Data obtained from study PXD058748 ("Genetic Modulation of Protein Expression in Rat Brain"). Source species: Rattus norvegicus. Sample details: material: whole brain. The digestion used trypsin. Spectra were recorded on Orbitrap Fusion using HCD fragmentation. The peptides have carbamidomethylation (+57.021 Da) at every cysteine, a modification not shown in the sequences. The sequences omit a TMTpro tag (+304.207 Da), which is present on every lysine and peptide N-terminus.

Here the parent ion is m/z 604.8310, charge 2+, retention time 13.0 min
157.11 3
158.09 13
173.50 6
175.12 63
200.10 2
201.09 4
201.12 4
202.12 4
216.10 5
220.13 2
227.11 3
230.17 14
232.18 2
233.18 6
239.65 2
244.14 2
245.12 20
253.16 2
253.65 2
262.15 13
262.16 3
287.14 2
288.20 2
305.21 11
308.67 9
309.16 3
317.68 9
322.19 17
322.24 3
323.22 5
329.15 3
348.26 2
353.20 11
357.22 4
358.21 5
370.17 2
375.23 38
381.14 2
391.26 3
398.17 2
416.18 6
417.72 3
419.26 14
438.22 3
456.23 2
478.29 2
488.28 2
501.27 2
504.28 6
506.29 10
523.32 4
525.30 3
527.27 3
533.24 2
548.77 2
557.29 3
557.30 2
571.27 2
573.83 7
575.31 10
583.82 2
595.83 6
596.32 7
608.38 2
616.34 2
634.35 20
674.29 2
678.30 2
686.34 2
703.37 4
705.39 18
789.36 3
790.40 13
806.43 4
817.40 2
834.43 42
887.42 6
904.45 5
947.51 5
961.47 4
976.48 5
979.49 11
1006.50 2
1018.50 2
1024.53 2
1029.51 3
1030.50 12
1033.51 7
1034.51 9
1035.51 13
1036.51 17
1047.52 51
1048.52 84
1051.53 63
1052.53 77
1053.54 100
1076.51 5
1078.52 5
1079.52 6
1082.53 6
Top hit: NSQAEISR
P(correct): 0.99
Modified residues: only the fixed ones
Theoretical neutral mass: 1207.6482 Da
Intensity explained: 35%
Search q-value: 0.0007
Protein match: Ribosomal protein S6 kinase (Rps6ka5, D3ZY17)
Location: 290-297
Organism: Rattus norvegicus
Matched peaks:
- 157.11: y1-H2O
- 158.09: y1-NH3
- 175.12: y1
- 244.14: y2-H2O
- 245.12: y2-NH3
- 262.15: y2
- 287.14: SQA internal
- 305.21: tag ion
- 329.15: QAE internal
- 357.22: y3-H2O
- 358.21: y3-NH3
- 375.23: y3
- 391.26: a1
- 416.18: SQAE internal
- 419.26: b1
- 478.29: a2
- 488.28: b2-H2O
- 504.28: y4
- 506.29: b2
- 557.30: y5-H2O
- 575.31: y5
- 595.83: parent-H2O 2+
- 596.32: parent-NH3 2+
- 616.34: b3-H2O
- 634.35: b3
- 686.34: y6-NH3
- 703.37: y6
- 705.39: b4
- 790.40: y7
- 806.43: a5
- 817.40: b5-NH3
- 834.43: b5
- 947.51: b6